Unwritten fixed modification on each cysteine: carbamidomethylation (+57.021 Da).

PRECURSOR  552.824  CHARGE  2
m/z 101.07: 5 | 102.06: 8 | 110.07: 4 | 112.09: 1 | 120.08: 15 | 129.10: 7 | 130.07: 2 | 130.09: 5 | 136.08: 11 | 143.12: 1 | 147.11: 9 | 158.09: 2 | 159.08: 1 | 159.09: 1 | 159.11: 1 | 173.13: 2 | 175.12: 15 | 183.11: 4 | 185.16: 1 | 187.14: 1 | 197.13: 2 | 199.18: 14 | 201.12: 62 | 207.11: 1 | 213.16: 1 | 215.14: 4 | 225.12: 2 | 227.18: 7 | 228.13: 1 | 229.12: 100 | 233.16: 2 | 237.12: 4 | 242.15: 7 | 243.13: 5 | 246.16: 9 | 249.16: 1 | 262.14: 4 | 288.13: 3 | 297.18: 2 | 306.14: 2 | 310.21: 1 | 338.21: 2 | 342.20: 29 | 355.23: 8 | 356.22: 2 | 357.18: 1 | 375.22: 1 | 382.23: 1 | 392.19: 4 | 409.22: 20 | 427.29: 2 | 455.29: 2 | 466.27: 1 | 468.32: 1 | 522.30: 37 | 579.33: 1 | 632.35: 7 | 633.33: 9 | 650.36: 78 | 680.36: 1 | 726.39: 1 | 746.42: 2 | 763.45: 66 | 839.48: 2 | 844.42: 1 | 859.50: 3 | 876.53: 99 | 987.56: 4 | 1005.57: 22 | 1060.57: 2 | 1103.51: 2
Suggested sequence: VELLQLYAR (confidence 99%)
Molecular formula: C51H85N13O14
Explained intensity: 86%
Backbone bonds with an ion: 8 of 8
Order not shown by the fragments: none
Marked peaks: y1 175.12, y2 246.16, y3 409.22, y4 522.30, y5 650.36, y6 763.45, y6²⁺ 382.23, y7 876.53, y8 1005.57, b2 229.12, b3 342.20, b4 455.29, y1-NH3 158.09, y3-NH3 392.19, y5-NH3 633.33, y6-NH3 746.42, y8-H2O 987.56, a2 201.12, a4 427.29, int(LL-CO) 199.18, int(EL-CO) 215.14, int(EL-H2O) 225.12, int(LL) 227.18, int(LQ) 242.15, int(EL) 243.13, int(ELL-H2O) 338.21, int(LLQ) 355.23, int(ELL) 356.22, int(LLQL) 468.32, imm Q 101.07, imm E 102.06, imm R-NH3 112.09, imm Y 136.08

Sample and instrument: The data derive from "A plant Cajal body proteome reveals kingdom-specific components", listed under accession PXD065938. The sample under study is from Nicotiana benthamiana. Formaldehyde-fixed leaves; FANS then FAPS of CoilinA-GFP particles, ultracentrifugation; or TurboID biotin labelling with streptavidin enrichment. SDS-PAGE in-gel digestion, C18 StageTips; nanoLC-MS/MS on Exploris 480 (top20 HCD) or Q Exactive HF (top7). Sample conditions: material: leaf; extract: streptavidin-enriched biotinylated proteins; treatment: biotin labelling; method: Q Exactive HF, top7; pooled peak list. The digestion used trypsin. Peaks come from MaxQuant's processed lists, in which most multiply charged fragments are given as 1+.